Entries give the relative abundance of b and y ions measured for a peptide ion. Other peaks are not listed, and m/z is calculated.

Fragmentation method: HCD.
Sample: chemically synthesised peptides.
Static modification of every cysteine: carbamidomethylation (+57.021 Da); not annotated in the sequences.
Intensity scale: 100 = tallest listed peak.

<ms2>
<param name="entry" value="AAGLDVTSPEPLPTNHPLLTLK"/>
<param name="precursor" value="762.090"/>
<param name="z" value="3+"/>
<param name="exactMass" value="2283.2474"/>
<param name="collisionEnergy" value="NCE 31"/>
<mass>143.081 147.113 200.103 260.197 313.187 361.245 428.214 468.287 474.329 518.811 527.282 567.338 623.880 628.330 672.406 684.465 715.362 736.927 785.454 821.524 828.970 879.493 929.028 935.567 941.457 986.541 1036.615 1071.594 1133.668 1246.752 1343.805 1472.847 1569.900</mass>
<rel_int>29 25 71 14 25 22 41 4 5 3 21 92 7 7 100 41 6 8 90 7 43 33 10 4 6 20 5 4 84 5 44 4 11</rel_int>
<ann>"b2" "y1" "b3" "y2" "b4" "y3" "b5" "y8^2" "y4" "y9^2" "b6" "y10^2" "y11^2" "b7" "y12^2" "y6" "b8" "y13^2" "y14^2" "y7" "y15^2" "y16^2" "y17^2" "y8" "b10" "y18^2" "y9" "y20^2" "y10" "y11" "y12" "y13" "y14"</ann>
</ms2>

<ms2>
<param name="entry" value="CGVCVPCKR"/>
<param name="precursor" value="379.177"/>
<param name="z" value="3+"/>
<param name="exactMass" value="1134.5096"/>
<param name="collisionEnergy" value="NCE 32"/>
<mass>175.119 218.059 280.652 303.214 317.128 330.187 410.202 463.245 477.158 488.247 560.297 659.366 819.396</mass>
<rel_int>34 8 21 6 29 3 8 18 5 2 100 12 13</rel_int>
<ann>"y1" "b2" "y4^2" "y2" "b3" "y5^2" "y6^2" "y3" "b4" "y8^2" "y4" "y5" "y6"</ann>
</ms2>

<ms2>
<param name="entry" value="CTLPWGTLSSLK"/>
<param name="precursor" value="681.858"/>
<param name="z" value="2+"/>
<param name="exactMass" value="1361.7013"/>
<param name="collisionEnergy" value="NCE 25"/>
<mass>147.113 260.197 262.086 347.229 375.170 434.261 446.250 472.222 494.777 547.345 551.319 648.393 658.302 705.414 715.323 816.371 891.493 929.455 988.546 1016.487 1101.630 1202.678</mass>
<rel_int>3 1 29 1 24 3 1 1 22 2 12 2 1 9 1 1 6 1 100 1 12 1</rel_int>
<ann>"y1" "y2" "b2" "y3" "b3" "y4" "y8^2" "b4" "y9^2" "y5" "y10^2" "y6" "b5" "y7" "b6" "b7" "y8" "b8" "y9" "b9" "y10" "y11"</ann>
</ms2>

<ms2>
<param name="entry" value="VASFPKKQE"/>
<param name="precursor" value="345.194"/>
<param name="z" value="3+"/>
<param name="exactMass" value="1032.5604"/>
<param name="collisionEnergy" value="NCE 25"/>
<mass>148.060 171.113 276.119 315.184 315.684 388.719 404.214 405.213 432.235 467.753 532.309 629.362 630.361 776.430 863.462</mass>
<rel_int>3 5 1 22 6 19 5 1 23 100 4 53 14 6 1</rel_int>
<ann>"y1" "b2" "y2" "y5^2" "b6^2" "y6^2" "y3" "b4" "y7^2" "y8^2" "y4" "y5" "b6" "y6" "y7"</ann>
</ms2>

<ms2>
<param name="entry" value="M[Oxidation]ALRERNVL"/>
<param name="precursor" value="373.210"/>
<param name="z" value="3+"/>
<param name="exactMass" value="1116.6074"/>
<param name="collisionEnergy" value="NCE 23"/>
<mass>132.102 219.080 231.170 393.733 444.229 450.275 485.793 493.764 630.357</mass>
<rel_int>31 3 2 11 24 49 100 35 3</rel_int>
<ann>"y1" "b2" "y2" "y6^2" "b7^2" "y7^2" "y8^2" "b8^2" "y5"</ann>
</ms2>

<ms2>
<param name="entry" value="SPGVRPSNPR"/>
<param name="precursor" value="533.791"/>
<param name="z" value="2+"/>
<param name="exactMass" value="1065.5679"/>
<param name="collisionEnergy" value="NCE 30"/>
<mass>175.119 242.114 272.172 441.749 490.275 570.299 795.411 892.464</mass>
<rel_int>30 25 33 34 26 100 76 29</rel_int>
<ann>"y1" "b3" "y2" "y8^2" "y9^2" "y5" "b8" "b9"</ann>
</ms2>

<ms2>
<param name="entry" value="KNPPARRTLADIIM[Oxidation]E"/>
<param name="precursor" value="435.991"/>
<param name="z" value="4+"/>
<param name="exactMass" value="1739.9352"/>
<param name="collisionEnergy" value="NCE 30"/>
<mass>148.060 243.145 295.096 407.567 445.261 482.956 531.968 610.847 667.389 723.931</mass>
<rel_int>33 1 13 57 59 23 3 81 100 23</rel_int>
<ann>"y1" "b2" "y2" "b11^3" "b12^3" "b13^3" "b14^3" "b11^2" "b12^2" "b13^2"</ann>
</ms2>

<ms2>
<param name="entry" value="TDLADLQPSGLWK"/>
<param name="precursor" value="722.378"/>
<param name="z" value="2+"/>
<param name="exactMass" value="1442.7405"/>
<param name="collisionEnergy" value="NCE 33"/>
<mass>147.113 217.082 330.166 333.192 401.203 446.276 503.298 516.230 590.330 629.314 687.382 757.373 815.441 928.525 1043.552 1114.589 1227.673</mass>
<rel_int>17 43 36 19 10 2 7 13 5 9 100 4 12 17 32 24 5</rel_int>
<ann>"y1" "b2" "b3" "y2" "b4" "y3" "y4" "b5" "y5" "b6" "y6" "b7" "y7" "y8" "y9" "y10" "y11"</ann>
</ms2>

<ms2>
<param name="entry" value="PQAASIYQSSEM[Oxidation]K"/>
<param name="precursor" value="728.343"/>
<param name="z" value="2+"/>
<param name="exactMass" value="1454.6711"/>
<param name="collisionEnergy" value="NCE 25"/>
<mass>147.113 226.119 294.148 297.156 368.193 423.191 455.225 510.223 568.309 597.255 679.816 725.313 731.372 859.431 888.377 946.463 1001.461 1033.495 1088.493 1159.530 1162.537 1230.567 1358.626</mass>
<rel_int>6 100 15 54 43 4 14 11 12 22 11 18 6 8 44 3 15 2 33 28 3 66 6</rel_int>
<ann>"y1" "b2" "y2" "b3" "b4" "y3" "b5" "y4" "b6" "y5" "y12^2" "y6" "b7" "b8" "y7" "b9" "y8" "b10" "y9" "y10" "b11" "y11" "y12"</ann>
</ms2>

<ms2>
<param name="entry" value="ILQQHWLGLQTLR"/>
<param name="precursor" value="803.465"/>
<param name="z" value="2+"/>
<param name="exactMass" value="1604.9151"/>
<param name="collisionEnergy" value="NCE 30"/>
<mass>175.119 227.175 288.203 355.234 389.251 483.293 517.309 562.322 620.352 626.352 630.393 687.415 690.381 746.923 800.499 806.431 919.515 976.536 986.578 1089.620 1123.637 1251.696</mass>
<rel_int>32 15 3 20 16 11 16 25 32 5 5 75 23 31 79 36 17 5 100 6 56 32</rel_int>
<ann>"y1" "b2" "y2" "b3" "y3" "b4" "y4" "y9^2" "b5" "y10^2" "y5" "y6" "y11^2" "y12^2" "y7" "b6" "b7" "b8" "y8" "b9" "y9" "y10"</ann>
</ms2>

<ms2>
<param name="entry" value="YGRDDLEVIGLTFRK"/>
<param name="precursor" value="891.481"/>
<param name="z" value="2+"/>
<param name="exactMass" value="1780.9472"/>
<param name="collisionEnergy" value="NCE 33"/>
<mass>147.113 221.092 303.214 377.193 450.282 474.725 492.220 551.330 559.777 607.247 664.414 666.843 720.331 721.436 781.438 809.949 818.428 834.520 849.374 933.588 948.442 1061.526 1062.631 1118.548 1175.715 1231.632 1290.742 1332.679 1405.769 1479.748</mass>
<rel_int>9 5 4 21 7 2 31 9 3 100 2 2 5 25 3 9 53 21 31 31 18 15 13 11 47 9 15 6 12 3</rel_int>
<ann>"y1" "b2" "y2" "b3" "y3" "b8^2" "b4" "y4" "b10^2" "b5" "y5" "b12^2" "b6" "y6" "y13^2" "y14^2" "b14^2" "y7" "b7" "y8" "b8" "b9" "y9" "b10" "y10" "b11" "y11" "b12" "y12" "b13"</ann>
</ms2>

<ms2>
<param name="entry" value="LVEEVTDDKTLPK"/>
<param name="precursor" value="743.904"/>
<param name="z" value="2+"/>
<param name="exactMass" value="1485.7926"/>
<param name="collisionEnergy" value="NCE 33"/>
<mass>147.113 213.160 244.166 342.202 357.250 408.727 458.297 459.251 471.245 508.785 570.313 586.392 637.827 671.361 687.362 701.419 816.446 901.415 917.494 1016.562 1029.510 1130.558 1145.605 1243.642 1274.647</mass>
<rel_int>15 63 100 24 10 4 4 3 28 4 8 12 22 5 9 14 21 3 55 28 3 8 19 11 26</rel_int>
<ann>"y1" "b2" "y2" "b3" "y3" "y7^2" "y4" "y8^2" "b4" "y9^2" "b5" "y5" "y11^2" "b6" "y12^2" "y6" "y7" "b8" "y8" "y9" "b9" "b10" "y10" "b11" "y11"</ann>
</ms2>